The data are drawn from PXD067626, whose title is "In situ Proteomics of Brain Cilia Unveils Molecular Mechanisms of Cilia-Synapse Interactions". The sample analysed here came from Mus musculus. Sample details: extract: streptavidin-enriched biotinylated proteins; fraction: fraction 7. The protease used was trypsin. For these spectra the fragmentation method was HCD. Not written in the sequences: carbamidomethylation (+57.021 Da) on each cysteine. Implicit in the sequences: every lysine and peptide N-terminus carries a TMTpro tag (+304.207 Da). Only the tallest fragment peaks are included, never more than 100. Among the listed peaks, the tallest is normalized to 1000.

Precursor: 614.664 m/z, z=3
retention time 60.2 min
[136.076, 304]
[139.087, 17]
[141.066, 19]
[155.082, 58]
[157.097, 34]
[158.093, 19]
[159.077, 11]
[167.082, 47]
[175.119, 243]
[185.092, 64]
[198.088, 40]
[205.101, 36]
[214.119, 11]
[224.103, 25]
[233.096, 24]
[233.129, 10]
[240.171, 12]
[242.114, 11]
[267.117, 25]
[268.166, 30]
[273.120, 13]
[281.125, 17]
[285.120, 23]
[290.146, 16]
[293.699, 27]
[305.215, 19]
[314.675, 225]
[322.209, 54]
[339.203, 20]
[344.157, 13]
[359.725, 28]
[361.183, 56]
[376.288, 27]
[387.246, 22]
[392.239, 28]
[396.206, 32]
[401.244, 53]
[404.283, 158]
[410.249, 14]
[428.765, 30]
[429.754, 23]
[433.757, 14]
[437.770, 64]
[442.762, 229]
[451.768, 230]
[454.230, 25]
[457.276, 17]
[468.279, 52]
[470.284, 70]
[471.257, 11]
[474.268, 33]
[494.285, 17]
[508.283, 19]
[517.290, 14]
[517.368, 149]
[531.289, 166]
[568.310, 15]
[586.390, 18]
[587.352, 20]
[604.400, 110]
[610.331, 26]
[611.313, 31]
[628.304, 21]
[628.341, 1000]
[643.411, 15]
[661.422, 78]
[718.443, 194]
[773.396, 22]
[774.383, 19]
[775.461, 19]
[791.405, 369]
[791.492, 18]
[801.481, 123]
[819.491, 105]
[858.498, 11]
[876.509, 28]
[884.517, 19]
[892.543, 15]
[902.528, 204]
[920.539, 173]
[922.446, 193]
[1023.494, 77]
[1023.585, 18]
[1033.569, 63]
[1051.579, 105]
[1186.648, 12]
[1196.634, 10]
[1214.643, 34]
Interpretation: VLSGGTTMYPGIADR (50%); else VLSGGTTMYPGLADR (50%)
Peak identities for the first candidate: 628.341 -> y6; 791.405 -> y7; 136.076 -> Imm-Y; 175.119 -> y1; 314.675 -> y6^2; 902.528 -> b7-H2O; 718.443 -> b5; 922.446 -> y8; 920.539 -> b7; 531.289 -> y5; 404.283 -> b1; 517.368 -> b2; 801.481 -> b6-H2O; 604.400 -> b3; 1051.579 -> b8; 819.491 -> b6; 661.422 -> b4; 1023.494 -> y9; 1033.569 -> b8-H2O; 155.082 -> internal PG; 361.183 -> y3; 205.101 -> internal TM-CO; 1214.643 -> b9; 474.268 -> y4; 396.206 -> y7^2; 611.313 -> y6-NH3; 268.166 -> internal PGI; 376.288 -> a1; 610.331 -> y6-H2O; 454.230 -> internal PGIAD; 233.096 -> internal TM; 773.396 -> y7-H2O; 339.203 -> internal PGIA; 158.093 -> y1-NH3; 141.066 -> internal GT-H2O; 774.383 -> y7-NH3; 305.215 -> intact tag; 1023.585 -> a8; 791.492 -> a6; 586.390 -> b3-H2O; 290.146 -> y2; 643.411 -> b4-H2O; 892.543 -> a7; 344.157 -> y3-NH3; 273.120 -> y2-NH3; 1186.648 -> a9; 159.077 -> internal GT; 1196.634 -> b9-H2O